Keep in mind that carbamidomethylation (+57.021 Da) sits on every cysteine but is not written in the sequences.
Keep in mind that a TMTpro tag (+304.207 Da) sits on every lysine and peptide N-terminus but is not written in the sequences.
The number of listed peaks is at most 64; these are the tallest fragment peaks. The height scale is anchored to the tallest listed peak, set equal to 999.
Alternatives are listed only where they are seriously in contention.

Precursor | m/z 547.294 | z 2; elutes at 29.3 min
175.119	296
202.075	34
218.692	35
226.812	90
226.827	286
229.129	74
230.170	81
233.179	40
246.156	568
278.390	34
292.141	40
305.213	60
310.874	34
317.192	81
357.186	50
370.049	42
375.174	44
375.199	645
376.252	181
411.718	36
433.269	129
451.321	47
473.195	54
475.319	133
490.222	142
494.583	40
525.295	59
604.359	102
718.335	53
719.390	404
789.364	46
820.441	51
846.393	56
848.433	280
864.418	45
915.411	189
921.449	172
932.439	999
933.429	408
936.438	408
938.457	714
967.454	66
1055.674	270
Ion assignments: 175.119 is y1 +R | 246.156 is y2 +A | 375.199 is y3 +E | 490.222 is y4 +D | 718.335 is y6 +VE | 376.252 is b1 +A | 475.319 is b2 +V | 604.359 is b3 +E | 719.390 is b4 +D | 848.433 is b5 +E | 229.129 is y2-NH3 | 357.186 is y3-H2O | 473.195 is y4-NH3 | 820.441 is a5 | 305.213 is intact tag
Suggested sequence: AVEDEAR
Assignment confidence: confident, 99%
Competing matches: n/a
Elemental formula: C39[13C]7H77N11[15N]2O17 | Calculated monoisotopic mass: 1092.5736 Da | Explained intensity: 41% | Backbone bonds with an ion: 6 of 6 | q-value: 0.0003 | Neutral mass: 1092.573 Da | Stretches of unproven order: none

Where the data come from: Proteolysis was carried out with trypsin. The mass spectrometer was Orbitrap Fusion Lumos.